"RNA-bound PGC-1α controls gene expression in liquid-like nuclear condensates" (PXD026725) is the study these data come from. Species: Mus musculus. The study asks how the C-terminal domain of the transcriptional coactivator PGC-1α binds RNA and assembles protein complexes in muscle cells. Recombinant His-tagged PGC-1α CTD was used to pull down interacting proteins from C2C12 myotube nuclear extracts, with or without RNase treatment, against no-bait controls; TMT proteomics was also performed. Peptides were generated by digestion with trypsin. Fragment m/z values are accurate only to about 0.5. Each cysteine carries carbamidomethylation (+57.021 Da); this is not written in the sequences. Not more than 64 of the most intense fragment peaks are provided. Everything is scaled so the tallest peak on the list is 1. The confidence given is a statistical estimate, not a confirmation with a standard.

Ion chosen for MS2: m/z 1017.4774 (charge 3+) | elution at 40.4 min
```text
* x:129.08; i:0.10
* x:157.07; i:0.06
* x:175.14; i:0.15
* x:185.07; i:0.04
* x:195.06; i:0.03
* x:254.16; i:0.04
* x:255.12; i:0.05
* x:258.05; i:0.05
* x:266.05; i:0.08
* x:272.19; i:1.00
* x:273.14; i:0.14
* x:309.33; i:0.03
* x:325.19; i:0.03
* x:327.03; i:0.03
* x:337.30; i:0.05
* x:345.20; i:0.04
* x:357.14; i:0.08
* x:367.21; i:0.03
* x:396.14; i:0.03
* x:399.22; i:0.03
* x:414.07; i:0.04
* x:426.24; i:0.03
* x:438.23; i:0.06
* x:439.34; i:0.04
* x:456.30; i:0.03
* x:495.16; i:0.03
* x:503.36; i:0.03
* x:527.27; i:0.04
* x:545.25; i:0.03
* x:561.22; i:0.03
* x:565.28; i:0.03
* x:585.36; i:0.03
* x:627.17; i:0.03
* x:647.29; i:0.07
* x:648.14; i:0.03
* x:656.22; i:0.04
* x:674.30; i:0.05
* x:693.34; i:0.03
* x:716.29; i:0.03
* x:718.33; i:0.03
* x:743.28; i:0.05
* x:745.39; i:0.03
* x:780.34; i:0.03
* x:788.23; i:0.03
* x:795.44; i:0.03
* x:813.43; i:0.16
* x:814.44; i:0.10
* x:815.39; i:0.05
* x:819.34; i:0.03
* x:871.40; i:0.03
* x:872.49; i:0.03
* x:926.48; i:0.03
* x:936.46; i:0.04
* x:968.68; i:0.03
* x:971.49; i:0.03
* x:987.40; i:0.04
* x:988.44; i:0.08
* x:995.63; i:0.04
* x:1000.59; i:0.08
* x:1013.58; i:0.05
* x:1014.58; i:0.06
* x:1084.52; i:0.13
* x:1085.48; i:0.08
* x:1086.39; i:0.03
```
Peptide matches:
#1 AAKPCPTEASPPAASPSGDSSPPATAPYDPR, probability 90%
Mods: only the fixed ones; Chemical formula: C130H200N36O47S; Calculated mass: 3049.4087 Da; Mass error: +0.5 ppm; Matched intensity: 42%; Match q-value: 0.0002; Protein match: Zinc finger CCCH domain-containing protein 4 (Zc3h4, Q6ZPZ3); Organism: Mus musculus; Observed mass: 3049.410 Da; Residues the ladder does not order: A1-A9, P11-S21, P22-A24, P27-D29
Ion assignments:
157.07,y1-18
175.14,y1
255.12,y2-17
272.19,y2
647.29,y5
648.14,y5 isotope
718.33,y6
819.34,y7
926.48,b9
1013.58,b10
1084.52,y10
1085.48,y10 isotope